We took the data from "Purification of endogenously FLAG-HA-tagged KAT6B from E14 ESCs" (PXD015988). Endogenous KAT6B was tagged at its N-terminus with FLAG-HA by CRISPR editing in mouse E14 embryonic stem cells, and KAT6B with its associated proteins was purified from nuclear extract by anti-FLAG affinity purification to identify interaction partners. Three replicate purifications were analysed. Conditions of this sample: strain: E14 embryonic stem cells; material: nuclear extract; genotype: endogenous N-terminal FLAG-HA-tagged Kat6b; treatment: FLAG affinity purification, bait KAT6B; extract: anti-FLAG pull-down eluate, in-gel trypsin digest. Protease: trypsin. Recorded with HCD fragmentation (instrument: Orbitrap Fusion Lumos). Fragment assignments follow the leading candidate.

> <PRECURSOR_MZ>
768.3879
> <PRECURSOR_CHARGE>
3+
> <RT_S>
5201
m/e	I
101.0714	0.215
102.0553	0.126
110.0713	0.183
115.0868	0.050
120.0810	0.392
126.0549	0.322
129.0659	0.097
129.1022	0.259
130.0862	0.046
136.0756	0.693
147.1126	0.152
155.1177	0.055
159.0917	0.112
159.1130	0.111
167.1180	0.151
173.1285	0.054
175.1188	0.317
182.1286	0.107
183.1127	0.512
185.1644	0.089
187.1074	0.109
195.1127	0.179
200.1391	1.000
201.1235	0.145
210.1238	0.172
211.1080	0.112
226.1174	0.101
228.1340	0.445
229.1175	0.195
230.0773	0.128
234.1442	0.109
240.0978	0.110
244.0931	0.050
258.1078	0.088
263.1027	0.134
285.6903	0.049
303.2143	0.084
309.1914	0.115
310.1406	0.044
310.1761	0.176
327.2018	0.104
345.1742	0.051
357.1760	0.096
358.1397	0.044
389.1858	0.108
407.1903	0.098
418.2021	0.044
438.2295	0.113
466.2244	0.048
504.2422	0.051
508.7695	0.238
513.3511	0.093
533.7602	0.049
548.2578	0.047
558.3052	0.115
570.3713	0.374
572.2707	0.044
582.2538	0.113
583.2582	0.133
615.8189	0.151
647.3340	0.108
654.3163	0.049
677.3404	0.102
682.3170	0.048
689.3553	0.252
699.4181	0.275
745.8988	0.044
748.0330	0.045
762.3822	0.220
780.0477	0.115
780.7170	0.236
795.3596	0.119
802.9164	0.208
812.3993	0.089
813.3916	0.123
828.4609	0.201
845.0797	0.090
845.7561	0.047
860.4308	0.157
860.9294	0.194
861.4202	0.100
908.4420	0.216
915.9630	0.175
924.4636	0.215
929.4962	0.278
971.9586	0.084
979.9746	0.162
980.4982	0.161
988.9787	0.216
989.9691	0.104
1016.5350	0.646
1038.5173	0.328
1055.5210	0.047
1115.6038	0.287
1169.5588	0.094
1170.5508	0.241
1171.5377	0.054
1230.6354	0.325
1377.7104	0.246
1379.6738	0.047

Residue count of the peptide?
A total of 20 residues.

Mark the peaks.
175.12 y1+; 303.21 y2+; 513.35 y4+; 570.37 y5+; 285.69 y5++; 699.42 y6+; 828.46 y7+; 929.50 y8+; 1016.54 y9+; 508.77 y9++; 1115.60 y10+; 558.31 y10++; 1230.64 y11+; 615.82 y11++; 1377.71 y12+; 689.36 y12++; 745.90 y13++; 802.92 y14++; 860.43 y15++; 924.46 y16++; 988.98 y17++; 1038.52 y18++; 228.13 b2+; 327.20 b3+; 979.97 y17-H2O++; 210.12 b2-H2O+; 211.11 b2-NH3+; 309.19 b3-H2O+; 310.18 b3-NH3+; 438.23 b4-H2O+; 795.36 b7-H2O+; 908.44 b8-H2O+; 1055.52 b9-H2O+; 1170.55 b10-H2O+; 1171.54 b10-NH3+; 101.07 a1+; 200.14 a2+; 762.38 prec-H2O+++; 159.11 int. VS-CO; 187.11 int. VS; 201.12 int. VE-CO; 229.12 int. VE; 230.08 int. DN; 240.10 int. EQ-H2O; 244.09 int. QD; 258.11 int. EQ; 263.10 int. FD; 357.18 int. VEQ; 102.06 imm E; 120.08 imm F; 860.93 y15++ 13C

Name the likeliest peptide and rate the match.
#1 QVVEQDNLFDVSTEEGPIKR (confident, 99%)

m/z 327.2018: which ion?
Identity of m/z 327.2018: b3+ - the first 3 residues (QVV), charge 1+.

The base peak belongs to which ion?
m/z 200.1391 is assigned as a2+, that is, the first 2 residues (QV), charge 1+, minus CO.

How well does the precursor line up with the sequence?
Error in ppm: -1.0 (calculated m/z 768.3886).